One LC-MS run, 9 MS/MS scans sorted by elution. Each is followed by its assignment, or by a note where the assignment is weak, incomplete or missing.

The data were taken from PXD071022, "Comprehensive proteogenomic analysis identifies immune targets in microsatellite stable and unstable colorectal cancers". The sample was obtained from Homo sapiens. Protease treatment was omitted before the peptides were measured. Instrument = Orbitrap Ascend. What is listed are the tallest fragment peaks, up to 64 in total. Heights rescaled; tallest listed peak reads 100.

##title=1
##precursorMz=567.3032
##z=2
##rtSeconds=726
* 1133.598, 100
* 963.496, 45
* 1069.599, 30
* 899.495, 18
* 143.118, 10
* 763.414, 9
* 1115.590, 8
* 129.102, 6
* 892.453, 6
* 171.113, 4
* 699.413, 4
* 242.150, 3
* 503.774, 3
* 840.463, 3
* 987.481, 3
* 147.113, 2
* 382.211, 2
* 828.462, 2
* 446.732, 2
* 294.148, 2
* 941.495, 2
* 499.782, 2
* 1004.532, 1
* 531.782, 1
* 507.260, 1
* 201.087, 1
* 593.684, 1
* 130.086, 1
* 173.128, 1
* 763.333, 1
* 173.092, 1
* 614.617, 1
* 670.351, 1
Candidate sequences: {"AVAEGAKNVM[+15.9949]K": 0.99}
From protein: Serine/threonine-protein kinase N2 (PKN2, Q16513)
Assigned peaks: 147.113 (y1 +K), 294.148 (y2 +M[+15.9949]), 507.260 (y4 +NV), 763.414 (y7 +GAK), 382.211 (y7++), 892.453 (y8 +E), 446.732 (y8++), 963.496 (y9 +A), 531.782 (y10++ +V), 171.113 (b2 +AV), 242.150 (b3 +A), 840.463 (b9), 129.102 (y1-H2O), 130.086 (y1-NH3), 699.413 (y7-CH4SO), 828.462 (y8-CH4SO), 899.495 (y9-CH4SO), 499.782 (y10-CH4SO++), 143.118 (a2), 1133.598 (precursor)

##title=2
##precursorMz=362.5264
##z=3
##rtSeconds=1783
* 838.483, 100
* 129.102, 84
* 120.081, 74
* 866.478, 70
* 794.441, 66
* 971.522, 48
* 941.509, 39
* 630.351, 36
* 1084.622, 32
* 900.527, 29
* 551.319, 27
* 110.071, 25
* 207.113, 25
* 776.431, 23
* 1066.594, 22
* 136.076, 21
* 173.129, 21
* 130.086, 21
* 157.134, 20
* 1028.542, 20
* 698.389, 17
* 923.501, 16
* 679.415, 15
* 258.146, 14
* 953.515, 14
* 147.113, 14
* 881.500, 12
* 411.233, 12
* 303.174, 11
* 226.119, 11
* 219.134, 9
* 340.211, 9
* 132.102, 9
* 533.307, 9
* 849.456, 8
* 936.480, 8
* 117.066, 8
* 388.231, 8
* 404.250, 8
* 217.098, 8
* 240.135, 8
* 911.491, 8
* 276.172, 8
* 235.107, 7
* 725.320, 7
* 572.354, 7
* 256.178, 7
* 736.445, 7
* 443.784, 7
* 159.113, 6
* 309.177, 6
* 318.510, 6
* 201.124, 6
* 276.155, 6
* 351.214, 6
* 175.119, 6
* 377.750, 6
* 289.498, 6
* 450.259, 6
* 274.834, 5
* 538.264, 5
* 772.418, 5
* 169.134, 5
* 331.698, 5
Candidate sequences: {"GSFDKFKEK": 0.99}
From protein: Superoxide dismutase [Mn], mitochondrial (SOD2, P04179)
Assigned peaks: 147.113 (y1 +K), 276.155 (y2 +E), 404.250 (y3 +K), 551.319 (y4 +F), 679.415 (y5 +K), 340.211 (y5++), 794.441 (y6 +D), 941.509 (y7 +F), 1028.542 (y8 +S), 129.102 (y1-H2O), 130.086 (y1-NH3), 258.146 (y2-H2O), 533.307 (y4-H2O), 331.698 (y5-NH3++), 776.431 (y6-H2O), 923.501 (y7-H2O), 117.066 (a2), 538.264 (int FDKF), 120.081 (F immonium)

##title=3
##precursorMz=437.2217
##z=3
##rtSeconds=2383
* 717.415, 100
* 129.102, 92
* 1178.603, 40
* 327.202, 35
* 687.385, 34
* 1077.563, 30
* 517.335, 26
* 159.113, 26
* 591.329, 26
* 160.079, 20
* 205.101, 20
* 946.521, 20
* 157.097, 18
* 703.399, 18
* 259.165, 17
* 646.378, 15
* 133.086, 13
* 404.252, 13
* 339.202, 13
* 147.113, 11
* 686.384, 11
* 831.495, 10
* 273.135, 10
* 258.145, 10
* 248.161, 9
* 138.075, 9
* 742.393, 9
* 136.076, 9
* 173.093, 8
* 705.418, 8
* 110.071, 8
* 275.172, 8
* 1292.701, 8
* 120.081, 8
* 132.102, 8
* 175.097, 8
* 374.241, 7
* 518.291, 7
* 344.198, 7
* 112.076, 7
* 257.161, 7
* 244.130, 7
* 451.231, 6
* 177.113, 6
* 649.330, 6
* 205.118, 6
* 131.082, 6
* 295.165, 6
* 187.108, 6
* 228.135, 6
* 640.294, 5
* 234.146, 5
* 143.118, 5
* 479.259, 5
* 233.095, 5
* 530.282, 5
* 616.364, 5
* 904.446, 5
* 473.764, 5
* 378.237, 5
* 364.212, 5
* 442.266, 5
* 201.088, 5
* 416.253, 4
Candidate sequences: {"MTMDKSELVQK": 0.99}
From protein: 14-3-3 protein beta/alpha (YWHAB, P31946)
Assigned peaks: 147.113 (y1 +K), 275.172 (y2 +Q), 374.241 (y3 +V), 616.364 (y5 +EL), 703.399 (y6 +S), 831.495 (y7 +K), 416.253 (y7++), 946.521 (y8 +D), 473.764 (y8++), 1077.563 (y9 +M), 1178.603 (y10 +T), 233.095 (b2 +MT), 129.102 (y1-H2O), 257.161 (y2-H2O), 258.145 (y2-NH3), 530.282 (y9-H2O++), 205.101 (a2)
Likely also present: GVAELGVTK, 2+, precursor 437.26. Ions: 157.097 (b2), 228.135 (b3), 248.161 (y2), 404.252 (y4), 517.335 (y5), 646.378 (y6), 717.415 (y7)

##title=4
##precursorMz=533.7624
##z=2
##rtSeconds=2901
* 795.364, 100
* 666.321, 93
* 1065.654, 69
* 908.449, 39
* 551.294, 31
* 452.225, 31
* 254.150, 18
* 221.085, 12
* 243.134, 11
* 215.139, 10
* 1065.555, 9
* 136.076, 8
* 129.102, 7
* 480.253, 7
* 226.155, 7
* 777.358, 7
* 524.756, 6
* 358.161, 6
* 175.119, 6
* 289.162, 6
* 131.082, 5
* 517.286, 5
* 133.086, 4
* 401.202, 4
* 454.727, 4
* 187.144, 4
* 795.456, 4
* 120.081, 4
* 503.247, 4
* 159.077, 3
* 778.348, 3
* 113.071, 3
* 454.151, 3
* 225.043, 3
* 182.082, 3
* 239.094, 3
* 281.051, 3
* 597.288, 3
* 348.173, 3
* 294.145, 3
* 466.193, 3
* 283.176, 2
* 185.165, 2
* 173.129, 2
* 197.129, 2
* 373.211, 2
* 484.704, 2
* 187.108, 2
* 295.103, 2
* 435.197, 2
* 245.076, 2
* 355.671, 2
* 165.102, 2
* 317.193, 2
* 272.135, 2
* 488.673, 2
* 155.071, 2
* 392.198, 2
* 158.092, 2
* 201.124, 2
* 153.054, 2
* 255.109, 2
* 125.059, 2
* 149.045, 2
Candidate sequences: {"GTLEDVYNR": 0.99}
From protein: Glycolipid transfer protein domain-containing protein 2 (GLTPD2, A6NH11)
Assigned peaks: 175.119 (y1 +R), 289.162 (y2 +N), 452.225 (y3 +Y), 551.294 (y4 +V), 666.321 (y5 +D), 795.364 (y6 +E), 908.449 (y7 +L), 454.727 (y7++), 159.077 (b2 +GT), 401.202 (b4 +LE), 158.092 (y1-NH3), 272.135 (y2-NH3), 435.197 (y3-NH3), 777.358 (y6-H2O), 254.150 (b3-H2O), 597.288 (b6-H2O), 131.082 (a2), 373.211 (a4), 524.756 (precursor-H2O++), 187.144 (int TL-CO), 197.129 (int TL-H2O), 215.139 (int TL), 243.134 (int LE), 245.076 (int ED), 358.161 (int LED), 136.076 (Y immonium)

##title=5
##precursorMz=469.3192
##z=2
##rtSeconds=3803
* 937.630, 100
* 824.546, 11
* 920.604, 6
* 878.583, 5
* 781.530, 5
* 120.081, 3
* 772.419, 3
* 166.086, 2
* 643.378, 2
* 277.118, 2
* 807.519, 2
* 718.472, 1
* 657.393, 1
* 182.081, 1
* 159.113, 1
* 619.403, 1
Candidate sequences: {"RPIRIVAL": 0.60, "something else": 0.40}
Assigned peaks: 781.530 (y7), 619.403 (b5-NH3), 718.472 (b6-NH3), 937.630 (precursor)

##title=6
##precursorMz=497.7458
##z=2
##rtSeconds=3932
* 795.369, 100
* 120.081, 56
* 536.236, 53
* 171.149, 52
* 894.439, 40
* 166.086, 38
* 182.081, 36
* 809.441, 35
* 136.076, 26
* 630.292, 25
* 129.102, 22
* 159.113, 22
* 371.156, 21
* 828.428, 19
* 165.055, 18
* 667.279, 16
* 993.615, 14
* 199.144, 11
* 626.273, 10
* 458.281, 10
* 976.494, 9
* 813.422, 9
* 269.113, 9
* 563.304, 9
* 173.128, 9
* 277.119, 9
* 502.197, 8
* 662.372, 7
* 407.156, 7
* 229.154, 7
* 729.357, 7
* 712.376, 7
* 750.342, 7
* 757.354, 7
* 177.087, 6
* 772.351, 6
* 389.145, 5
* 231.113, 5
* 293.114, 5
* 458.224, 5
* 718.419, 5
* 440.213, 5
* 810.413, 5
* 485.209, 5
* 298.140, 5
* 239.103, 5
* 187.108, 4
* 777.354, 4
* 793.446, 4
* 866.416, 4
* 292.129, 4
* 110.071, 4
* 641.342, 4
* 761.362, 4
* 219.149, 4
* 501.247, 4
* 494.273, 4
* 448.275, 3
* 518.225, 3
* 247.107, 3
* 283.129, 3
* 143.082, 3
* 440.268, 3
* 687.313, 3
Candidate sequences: {"AAIDSLNQY": 0.90}
From protein: Kynurenine--oxoglutarate transaminase 3 (KYAT3, Q6YP21)
Assigned peaks: 182.081 (y1 +Y), 143.082 (b2 +AA), 458.224 (b5 +IDS), 813.422 (b8 +LNQ), 292.129 (y2-H2O), 293.114 (y2-NH3), 407.156 (y3-NH3), 440.213 (b5-H2O), 136.076 (Y immonium)
Likely also present: VVKMPSGEF, 2+, precursor 497.26. Ions: 166.086 (y1), 199.144 (b2), 458.281 (b4), 536.236 (y5), 667.279 (y6), 795.369 (y7), 828.428 (b8), 894.439 (y8)

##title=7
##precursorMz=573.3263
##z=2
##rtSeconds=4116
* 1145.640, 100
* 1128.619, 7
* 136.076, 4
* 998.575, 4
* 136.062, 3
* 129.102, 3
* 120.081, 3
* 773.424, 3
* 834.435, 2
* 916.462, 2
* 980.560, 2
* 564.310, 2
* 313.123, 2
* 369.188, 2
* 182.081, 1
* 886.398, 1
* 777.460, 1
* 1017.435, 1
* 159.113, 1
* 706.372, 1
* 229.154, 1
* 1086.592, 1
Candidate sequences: {"RPDRQTLLF": 0.90}
From protein: ATP-dependent RNA helicase DDX42 (DDX42, Q86XP3)
Assigned peaks: 777.460 (y6), 369.188 (b3 +RPD), 980.560 (b8), 564.310 (precursor-H2O++), 1145.640 (precursor), 120.081 (F immonium)

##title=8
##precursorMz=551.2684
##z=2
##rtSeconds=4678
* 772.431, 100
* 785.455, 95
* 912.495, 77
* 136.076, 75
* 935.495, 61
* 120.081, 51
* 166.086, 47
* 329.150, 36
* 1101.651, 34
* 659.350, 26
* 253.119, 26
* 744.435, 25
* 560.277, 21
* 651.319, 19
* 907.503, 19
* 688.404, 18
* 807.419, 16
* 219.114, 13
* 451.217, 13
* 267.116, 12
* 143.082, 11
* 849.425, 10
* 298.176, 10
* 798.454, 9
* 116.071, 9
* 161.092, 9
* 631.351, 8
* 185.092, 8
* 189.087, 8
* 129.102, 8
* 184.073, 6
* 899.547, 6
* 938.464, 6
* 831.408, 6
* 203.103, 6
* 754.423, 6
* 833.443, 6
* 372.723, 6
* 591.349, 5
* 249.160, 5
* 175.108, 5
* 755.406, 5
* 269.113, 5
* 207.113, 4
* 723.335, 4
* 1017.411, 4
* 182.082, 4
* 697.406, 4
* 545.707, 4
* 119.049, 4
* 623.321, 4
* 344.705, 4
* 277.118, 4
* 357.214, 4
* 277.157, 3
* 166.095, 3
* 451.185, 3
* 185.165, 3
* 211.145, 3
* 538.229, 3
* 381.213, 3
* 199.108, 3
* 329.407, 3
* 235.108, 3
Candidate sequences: {"YMKDLPTSF": 0.99}
From protein: Phosphatidylinositol 4-kinase alpha (PI4KA, P42356)
Assigned peaks: 166.086 (y1 +F), 253.119 (y2 +S), 451.217 (y4 +PT), 807.419 (y7 +KDL), 938.464 (y8 +M), 538.229 (b4), 651.319 (b5 +L), 849.425 (b7 +PT), 235.108 (y2-H2O), 831.408 (b7-H2O), 267.116 (a2), 623.321 (a5), 357.214 (int KDL), 120.081 (F immonium), 136.076 (Y immonium)
Likely also present: STNTRVLYF, 2+, precursor 550.79. Ions: 189.087 (b2), 329.150 (y2), 560.277 (b5), 659.350 (b6), 697.406 (y5), 772.431 (b7), 798.454 (y6), 912.495 (y7), 935.495 (b8)

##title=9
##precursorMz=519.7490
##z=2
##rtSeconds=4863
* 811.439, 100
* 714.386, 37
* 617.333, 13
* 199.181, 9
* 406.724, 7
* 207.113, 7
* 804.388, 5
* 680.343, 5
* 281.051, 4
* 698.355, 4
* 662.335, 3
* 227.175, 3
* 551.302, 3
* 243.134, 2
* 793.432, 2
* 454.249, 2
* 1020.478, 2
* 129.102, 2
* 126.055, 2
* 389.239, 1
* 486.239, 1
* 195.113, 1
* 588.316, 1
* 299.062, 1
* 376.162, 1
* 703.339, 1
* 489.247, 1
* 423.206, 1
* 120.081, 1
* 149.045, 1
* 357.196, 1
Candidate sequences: {"SFTDVIGHY": 0.90}
From protein: Mitochondrial ubiquitin ligase activator of NFKB 1 (MUL1, Q969V5)
Assigned peaks: 376.162 (y3 +GHY), 489.247 (y4 +I), 588.316 (y5 +V), 703.339 (y6 +D), 804.388 (y7 +T), 207.113 (a2), 120.081 (F immonium)